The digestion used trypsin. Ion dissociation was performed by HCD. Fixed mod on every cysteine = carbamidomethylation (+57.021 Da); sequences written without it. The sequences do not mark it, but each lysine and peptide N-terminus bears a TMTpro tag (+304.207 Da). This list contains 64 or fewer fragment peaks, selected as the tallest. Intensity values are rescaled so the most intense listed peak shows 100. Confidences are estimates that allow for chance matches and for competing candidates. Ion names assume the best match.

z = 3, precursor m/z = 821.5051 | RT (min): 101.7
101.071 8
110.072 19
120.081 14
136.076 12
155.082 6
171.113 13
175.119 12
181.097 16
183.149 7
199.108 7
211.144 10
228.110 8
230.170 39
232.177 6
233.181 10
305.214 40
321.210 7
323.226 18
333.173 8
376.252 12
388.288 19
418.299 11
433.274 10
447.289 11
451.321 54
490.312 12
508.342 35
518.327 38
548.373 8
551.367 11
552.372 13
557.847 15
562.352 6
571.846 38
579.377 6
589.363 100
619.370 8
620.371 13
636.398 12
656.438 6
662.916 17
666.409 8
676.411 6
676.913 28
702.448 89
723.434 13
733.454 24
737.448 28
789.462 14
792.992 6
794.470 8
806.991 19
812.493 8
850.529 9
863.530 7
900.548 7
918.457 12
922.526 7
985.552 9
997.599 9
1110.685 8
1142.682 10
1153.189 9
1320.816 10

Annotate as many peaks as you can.
imm. Q = 101.07, imm. F = 120.08, imm. Y = 136.08, whole tag = 305.21, b1 = 433.27, y1 = 451.32, b3²⁺ = 490.31, y2 = 508.34, b4²⁺ = 571.85, y3-NH3 = 619.37, b5²⁺ = 620.37, y3 = 636.40, b6²⁺ = 676.91, b7²⁺ = 733.45, y4 = 737.45, b8²⁺ = 806.99, y5 = 850.53, b9²⁺ = 863.53, y6 = 997.60, y7 = 1110.69, b4 = 1142.68, y9 = 1320.82

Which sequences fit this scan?
QNKYPILFLTQGK 0.99

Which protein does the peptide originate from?
Glycerophosphocholine phosphodiesterase GPCPD1 (GPCPD1, Q9NPB8, Homo sapiens), residues 516 to 528.

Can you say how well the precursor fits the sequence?
Taking 821.5032 as the calculated m/z, the error equals +2.3 ppm.

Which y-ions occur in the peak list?
y1, y2, y3, y4, y5, y6, y7 and y9.

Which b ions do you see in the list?
b1, b3, b4, b5, b6, b7, b8 and b9.